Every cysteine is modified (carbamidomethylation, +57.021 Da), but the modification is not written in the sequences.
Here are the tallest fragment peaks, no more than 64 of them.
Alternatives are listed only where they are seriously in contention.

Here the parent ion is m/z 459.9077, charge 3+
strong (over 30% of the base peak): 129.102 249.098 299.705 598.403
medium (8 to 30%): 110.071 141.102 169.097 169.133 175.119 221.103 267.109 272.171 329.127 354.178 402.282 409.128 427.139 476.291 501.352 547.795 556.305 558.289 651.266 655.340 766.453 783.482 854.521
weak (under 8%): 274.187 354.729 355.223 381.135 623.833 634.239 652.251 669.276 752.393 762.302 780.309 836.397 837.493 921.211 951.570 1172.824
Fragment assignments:
m/z 175.12: y1 +R
m/z 274.19: y2 +V
m/z 402.28: y3 +K
m/z 501.35: y4 +V
m/z 598.40: y5 +P
m/z 299.71: y5^2+
m/z 783.48: y7 +GQ
m/z 854.52: y8 +A
m/z 951.57: y9 +P
m/z 476.29: y9^2+
m/z 556.31: y10^2+ +C
m/z 267.11: b2 +EH
m/z 427.14: b3 +C
m/z 652.25: b6 +PAG
m/z 780.31: b7 +Q
m/z 355.22: y6-NH3^2+
m/z 766.45: y7-NH3
m/z 837.49: y8-NH3
m/z 547.80: y10-NH3^2+
m/z 249.10: b2-H2O
m/z 409.13: b3-H2O
m/z 634.24: b6-H2O
m/z 762.30: b7-H2O
m/z 141.10: int PA-CO
m/z 169.10: int PA
m/z 329.13: int CPA
m/z 354.18: int PAGQ
m/z 110.07: immonium H
Sequence: EHCPAGQPVKVR
ID confidence: high, 99%
Mods: only the fixed ones | Chemical formula: C58H96N20O17S | Calculated monoisotopic mass: 1376.6983 Da | Mass error: +2.2 ppm | Share of listed intensity explained: 76% | Cleavages seen: 10 of 11 | Protein: Pre-mRNA-processing-splicing factor 8 (PRPF8, Q6P2Q9) | Species: Homo sapiens | Residues whose order the peaks leave open: E1-H2

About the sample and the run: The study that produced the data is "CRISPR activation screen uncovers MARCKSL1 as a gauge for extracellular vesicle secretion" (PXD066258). organism=Homo sapiens. The study asks how cells balance plasma membrane budding and late endosome fusion in extracellular vesicle release, following up a CRISPRa screen that identified MARCKSL1 as a regulator of CD63 surface display. These runs are gel bands from TurboID proximity biotinylation pull-downs used to find MARCKSL1 interaction partners in human cells. Proteolytic enzyme: trypsin. The technique used to fragment the peptides was HCD.